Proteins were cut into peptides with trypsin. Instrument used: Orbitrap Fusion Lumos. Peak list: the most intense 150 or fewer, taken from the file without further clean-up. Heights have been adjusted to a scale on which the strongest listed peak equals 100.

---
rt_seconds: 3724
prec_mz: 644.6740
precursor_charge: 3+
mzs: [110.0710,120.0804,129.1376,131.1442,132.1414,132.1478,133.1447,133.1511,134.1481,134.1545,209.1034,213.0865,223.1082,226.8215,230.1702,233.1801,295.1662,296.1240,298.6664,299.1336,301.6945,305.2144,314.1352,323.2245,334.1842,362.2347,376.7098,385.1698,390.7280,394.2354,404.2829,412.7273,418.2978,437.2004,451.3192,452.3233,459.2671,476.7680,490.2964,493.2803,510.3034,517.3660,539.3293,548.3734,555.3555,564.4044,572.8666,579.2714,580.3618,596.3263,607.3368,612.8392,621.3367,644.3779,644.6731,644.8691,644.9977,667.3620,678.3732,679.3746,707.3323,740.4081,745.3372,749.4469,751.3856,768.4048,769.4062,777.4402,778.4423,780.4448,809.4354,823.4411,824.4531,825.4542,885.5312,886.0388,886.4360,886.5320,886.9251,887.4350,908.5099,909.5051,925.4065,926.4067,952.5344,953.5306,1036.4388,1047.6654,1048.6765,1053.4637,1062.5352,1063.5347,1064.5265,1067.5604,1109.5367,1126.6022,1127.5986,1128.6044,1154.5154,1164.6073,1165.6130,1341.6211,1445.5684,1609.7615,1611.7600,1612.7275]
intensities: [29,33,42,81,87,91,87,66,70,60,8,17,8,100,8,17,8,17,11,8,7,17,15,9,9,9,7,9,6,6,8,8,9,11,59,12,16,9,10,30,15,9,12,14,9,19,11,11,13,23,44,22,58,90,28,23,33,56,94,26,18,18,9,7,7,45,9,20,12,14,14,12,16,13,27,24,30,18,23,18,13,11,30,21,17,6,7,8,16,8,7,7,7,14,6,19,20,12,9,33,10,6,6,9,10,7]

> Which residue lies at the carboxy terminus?
Arginine (R)

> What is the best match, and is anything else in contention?
(tmtpro)-GMQFPDTAIAHANVR (prob. 99%)

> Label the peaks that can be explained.
459.2671 = y4 | 596.3263 = y5 | 298.6664 = y5^2+ | 667.3620 = y6 | 334.1842 = y6^2+ | 780.4448 = y7 | 390.7280 = y7^2+ | 952.5344 = y9 | 476.7680 = y9^2+ | 1067.5604 = y10 | 1164.6073 = y11 | 362.2347 = b1 | 493.2803 = b2 | 621.3367 = b3 | 768.4048 = b4 | 751.3856 = b4-17 | 740.4081 = a4 | 644.6731 = precursor^3+ | 296.1240 = PDT-18 internal | 314.1352 = PDT internal | 385.1698 = PDTA internal | 110.0710 = imm(H) | 120.0804 = imm(F) | 305.2144 = tag ion | 129.1376 = tag reporter | 131.1442 = tag reporter | 132.1414 = tag reporter | 132.1478 = tag reporter | 133.1447 = tag reporter | 133.1511 = tag reporter | 134.1481 = tag reporter | 134.1545 = tag reporter | 769.4062 = b4 isotope | 953.5306 = y9 isotope | 1165.6130 = y11 isotope

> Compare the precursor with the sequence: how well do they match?
From the calculated m/z, 644.6742, an error of -0.3 ppm follows.

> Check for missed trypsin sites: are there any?
The peptide contains none.

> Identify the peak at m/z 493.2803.
The ion b2 gives the peak at m/z 493.2803; it corresponds to the first 2 residues (GM), charge 1+.